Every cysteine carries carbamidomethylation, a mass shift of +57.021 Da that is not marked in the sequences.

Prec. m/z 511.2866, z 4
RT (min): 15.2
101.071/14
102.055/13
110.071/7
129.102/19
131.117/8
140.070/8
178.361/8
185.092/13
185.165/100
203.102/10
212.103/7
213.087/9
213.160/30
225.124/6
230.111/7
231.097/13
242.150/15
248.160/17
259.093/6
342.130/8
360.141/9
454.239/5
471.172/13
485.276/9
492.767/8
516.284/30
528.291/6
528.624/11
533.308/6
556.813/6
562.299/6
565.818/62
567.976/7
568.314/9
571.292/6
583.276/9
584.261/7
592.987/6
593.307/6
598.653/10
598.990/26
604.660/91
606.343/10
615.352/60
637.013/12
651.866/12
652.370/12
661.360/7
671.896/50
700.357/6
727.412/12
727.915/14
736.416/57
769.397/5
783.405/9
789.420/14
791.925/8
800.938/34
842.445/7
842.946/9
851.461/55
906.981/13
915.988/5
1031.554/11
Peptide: VLQTEELVVNKQQRETK (confidence 99%)
Calculated mass: 2041.1168 Da | Mass error: +0.3 ppm | Protein: Semenogelin-2 (SEMG2, Q02383) | Species: Homo sapiens | Neutral mass: 2041.117 Da
Interpreted peaks: 101.071 is Q immonium; 102.055 is E immonium; 129.102 is y1-H2O; 185.165 is a2; 203.102 is internal TE-CO; 212.103 is internal QT-H2O; 213.087 is internal TE-H2O; 213.160 is b2; 230.111 is internal QT; 231.097 is internal TE; 242.150 is internal LQ; 248.160 is y2; 259.093 is internal EE; 342.130 is internal TEE-H2O; 360.141 is internal TEE; 516.284 is y8 2+; 533.308 is y4; 556.813 is y9-H2O 2+; 565.818 is y9 2+; 567.976 is y14 3+; 568.314 is y14 3+ M+1; 598.990 is b15 3+; 606.343 is y10-H2O 2+; 615.352 is y10 2+; 661.360 is y5; 671.896 is y11 2+; 700.357 is b6; 727.412 is y12-H2O 2+; 727.915 is y12-H2O 2+ M+1; 736.416 is y12 2+; 789.420 is y6; 791.925 is y13-H2O 2+; 800.938 is y13 2+; 842.946 is y14-NH3 2+; 851.461 is y14 2+; 906.981 is y15-NH3 2+; 1031.554 is y8

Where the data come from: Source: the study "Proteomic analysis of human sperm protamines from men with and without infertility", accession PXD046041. The sample was sourced from Homo sapiens. Experimental condition: material: sperm; extract: acid-extracted protamines, gel bands of protamine 1 and 2. Protein cleavage by chymotrypsin. The measurements were made on Orbitrap Fusion Lumos.